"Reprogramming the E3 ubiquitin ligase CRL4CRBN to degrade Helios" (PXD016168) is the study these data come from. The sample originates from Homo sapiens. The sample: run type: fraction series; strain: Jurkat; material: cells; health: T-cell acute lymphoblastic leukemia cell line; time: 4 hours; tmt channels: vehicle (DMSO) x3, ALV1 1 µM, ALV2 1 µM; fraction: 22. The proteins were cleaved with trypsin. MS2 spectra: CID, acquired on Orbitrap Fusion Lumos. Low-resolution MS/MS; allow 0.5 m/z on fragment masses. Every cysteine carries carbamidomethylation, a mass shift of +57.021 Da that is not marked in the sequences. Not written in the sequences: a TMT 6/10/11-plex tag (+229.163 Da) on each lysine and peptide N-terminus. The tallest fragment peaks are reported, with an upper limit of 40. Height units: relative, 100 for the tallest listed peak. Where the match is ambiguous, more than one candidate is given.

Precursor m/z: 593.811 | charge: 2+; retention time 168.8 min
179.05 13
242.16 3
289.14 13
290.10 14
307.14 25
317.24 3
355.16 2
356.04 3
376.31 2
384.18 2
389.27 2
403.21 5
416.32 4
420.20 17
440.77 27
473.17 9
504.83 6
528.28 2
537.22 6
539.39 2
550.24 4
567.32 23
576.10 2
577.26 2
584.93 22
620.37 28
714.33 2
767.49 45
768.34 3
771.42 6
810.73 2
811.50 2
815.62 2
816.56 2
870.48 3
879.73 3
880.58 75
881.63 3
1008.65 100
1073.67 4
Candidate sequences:
#1 SVGFFLQC (99%)
Modifications: only the fixed ones; Calculated monoisotopic mass: 1185.6055 Da; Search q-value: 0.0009; From protein: Ubiquitin carboxyl-terminal hydrolase 7 (USP7, Q93009); Position in protein: 114-121
Annotation:
mz,ion
1008.65,b_7
880.58,b_6
767.49,b_5
620.37,b_4
307.14,y_2
567.32,y_4
584.93,p-H2O++
420.20,y_3
290.10,y_2-NH3
289.14,y_2-H2O
179.05,y_1
473.17,b_3
771.42,y_6
403.21,y_3-NH3
416.32,b_2
550.24,y_4-NH3
870.48,y_7
317.24,b_1
881.63,b_6 isotope
768.34,b_5 isotope
714.33,y_5